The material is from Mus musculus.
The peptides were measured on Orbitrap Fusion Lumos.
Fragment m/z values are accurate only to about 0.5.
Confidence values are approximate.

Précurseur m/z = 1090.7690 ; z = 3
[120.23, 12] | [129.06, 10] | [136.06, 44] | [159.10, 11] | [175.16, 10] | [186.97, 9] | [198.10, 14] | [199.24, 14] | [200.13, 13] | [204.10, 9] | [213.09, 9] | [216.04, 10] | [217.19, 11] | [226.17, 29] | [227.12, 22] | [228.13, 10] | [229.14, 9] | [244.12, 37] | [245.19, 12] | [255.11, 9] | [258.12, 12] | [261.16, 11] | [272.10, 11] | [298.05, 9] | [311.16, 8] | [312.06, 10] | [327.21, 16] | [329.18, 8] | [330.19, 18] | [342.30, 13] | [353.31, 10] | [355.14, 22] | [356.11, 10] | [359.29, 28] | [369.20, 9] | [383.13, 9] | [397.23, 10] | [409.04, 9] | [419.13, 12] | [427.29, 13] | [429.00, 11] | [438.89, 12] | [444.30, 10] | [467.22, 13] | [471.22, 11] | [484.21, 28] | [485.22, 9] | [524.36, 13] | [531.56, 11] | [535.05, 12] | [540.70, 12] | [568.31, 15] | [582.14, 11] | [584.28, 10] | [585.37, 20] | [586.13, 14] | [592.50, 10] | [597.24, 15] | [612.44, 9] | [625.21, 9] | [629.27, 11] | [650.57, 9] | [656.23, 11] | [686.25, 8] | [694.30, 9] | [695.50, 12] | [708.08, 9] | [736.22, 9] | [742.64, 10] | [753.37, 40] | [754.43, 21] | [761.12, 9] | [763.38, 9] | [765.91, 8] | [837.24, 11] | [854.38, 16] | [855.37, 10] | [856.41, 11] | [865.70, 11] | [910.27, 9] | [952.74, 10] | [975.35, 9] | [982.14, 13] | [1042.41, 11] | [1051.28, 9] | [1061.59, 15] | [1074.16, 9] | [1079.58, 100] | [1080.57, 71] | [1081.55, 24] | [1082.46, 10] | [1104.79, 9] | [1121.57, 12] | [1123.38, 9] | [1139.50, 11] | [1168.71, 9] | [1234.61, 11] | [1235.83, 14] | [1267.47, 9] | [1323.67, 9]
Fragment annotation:
1079.58,y10+
1080.57,y10+ isotope
753.37,y7+
244.12,y2-H2O+
359.29,y3+
754.43,y7+ isotope
585.37,y5+
854.38,y8+
568.31,y5-NH3+
1061.59,y10-H2O+
1235.83,y12+
120.23,imm. F
656.23,y6+
175.16,y1+
855.37,y8+ isotope
1267.47,b11-H3PO4+
1051.28,b8+
Call: LDS[+79.9663]DS[+79.9663]DEEDAQFFSMASGVPQTPAPEPSR
Reliability: 0.75
Also possible: LDS[+79.9663]DSDEEDAQFFSMAS[+79.9663]GVPQTPAPEPSR (0.05); LDS[+79.9663]DSDEEDAQFFS[+79.9663]MASGVPQTPAPEPSR (0.05); LDSDS[+79.9663]DEEDAQFFSMAS[+79.9663]GVPQTPAPEPSR (0.05)
Source protein: Autophagy-related protein 2 homolog A (Atg2a, Q6P4T0) | Residues: 873-901 | Measured neutral mass: 3269.285 Da